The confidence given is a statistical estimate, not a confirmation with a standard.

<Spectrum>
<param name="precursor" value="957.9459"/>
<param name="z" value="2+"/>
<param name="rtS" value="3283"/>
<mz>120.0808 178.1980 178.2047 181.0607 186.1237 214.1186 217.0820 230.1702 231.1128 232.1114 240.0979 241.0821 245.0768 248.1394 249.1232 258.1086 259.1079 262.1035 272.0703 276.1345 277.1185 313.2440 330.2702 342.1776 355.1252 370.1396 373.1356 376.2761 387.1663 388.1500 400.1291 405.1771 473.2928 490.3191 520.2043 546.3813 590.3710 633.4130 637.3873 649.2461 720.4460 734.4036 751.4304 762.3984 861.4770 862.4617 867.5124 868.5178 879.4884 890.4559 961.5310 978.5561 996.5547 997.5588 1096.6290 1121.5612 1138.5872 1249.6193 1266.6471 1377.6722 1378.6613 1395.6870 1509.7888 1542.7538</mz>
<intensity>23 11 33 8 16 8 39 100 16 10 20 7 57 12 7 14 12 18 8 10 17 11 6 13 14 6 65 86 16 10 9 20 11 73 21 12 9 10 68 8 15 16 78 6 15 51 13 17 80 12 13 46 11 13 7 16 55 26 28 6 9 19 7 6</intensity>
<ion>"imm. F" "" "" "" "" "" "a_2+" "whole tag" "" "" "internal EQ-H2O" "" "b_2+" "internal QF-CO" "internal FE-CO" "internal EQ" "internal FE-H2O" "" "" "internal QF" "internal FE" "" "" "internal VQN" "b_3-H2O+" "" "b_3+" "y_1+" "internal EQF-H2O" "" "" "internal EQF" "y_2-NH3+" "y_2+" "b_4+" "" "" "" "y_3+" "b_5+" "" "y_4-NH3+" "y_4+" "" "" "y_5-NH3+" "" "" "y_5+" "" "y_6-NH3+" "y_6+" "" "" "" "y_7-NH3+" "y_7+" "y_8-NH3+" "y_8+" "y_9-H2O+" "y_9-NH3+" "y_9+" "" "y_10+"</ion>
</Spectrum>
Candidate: DEQFEQC(cam)VQNFNK(tmt)
Posterior probability: 99%
Formula: C79[13C]4H124N21[15N]O28S
Calculated monoisotopic mass: 1913.8781 Da
Error: -0.4 ppm
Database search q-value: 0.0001
Protein match: Myc box-dependent-interacting protein 1 (Bin1, O08539)
Position in protein: 41-53
Protein's organism: Mus musculus
Precursor neutral mass: 1913.877 Da

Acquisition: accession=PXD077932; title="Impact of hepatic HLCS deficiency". Material from Mus musculus was analysed. Peptides were produced with trypsin as the protease. The mass spectrometer used was Orbitrap Fusion Lumos, with HCD as the fragmentation method.